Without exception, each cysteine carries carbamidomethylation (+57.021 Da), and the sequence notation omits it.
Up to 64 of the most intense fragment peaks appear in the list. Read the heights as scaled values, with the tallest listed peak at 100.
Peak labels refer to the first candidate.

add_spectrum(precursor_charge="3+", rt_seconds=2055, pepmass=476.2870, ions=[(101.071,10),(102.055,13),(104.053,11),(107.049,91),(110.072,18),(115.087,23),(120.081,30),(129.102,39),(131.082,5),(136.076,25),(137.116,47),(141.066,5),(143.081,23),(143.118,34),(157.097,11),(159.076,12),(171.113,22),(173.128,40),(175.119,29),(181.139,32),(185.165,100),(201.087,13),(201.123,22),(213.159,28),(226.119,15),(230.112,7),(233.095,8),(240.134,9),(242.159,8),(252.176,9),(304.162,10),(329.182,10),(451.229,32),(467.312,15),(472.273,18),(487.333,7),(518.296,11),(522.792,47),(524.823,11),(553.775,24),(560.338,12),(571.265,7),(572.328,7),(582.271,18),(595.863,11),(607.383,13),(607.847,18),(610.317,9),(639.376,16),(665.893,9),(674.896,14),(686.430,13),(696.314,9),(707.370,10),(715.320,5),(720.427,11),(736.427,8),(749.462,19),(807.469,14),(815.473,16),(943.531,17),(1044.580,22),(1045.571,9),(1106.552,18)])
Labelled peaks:
101.071  immonium Q
102.055  immonium E
175.119  y1
185.165  a2
213.159  b2
230.112  internal TGA
329.182  internal AVTG
472.273  y9^2
487.333  y4
522.792  y10^2
572.328  y11^2
607.847  y12^2
686.430  y6
815.473  y7
943.531  y9
1044.580  y10
Match: IVAVTGAEAQKALR
Reliability: 0.90
Mods: none
Calculated monoisotopic mass: 1425.8304 Da
Precursor mass error: +6.2 ppm
Matched intensity: 29%
Cleavages seen: 8 of 13
From protein: Alanine--tRNA ligase, cytoplasmic (AARS1, P49588)
Location: 752-765

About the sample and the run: Source species: Homo sapiens. Proteins were cut into peptides with trypsin. Fragmentation by HCD.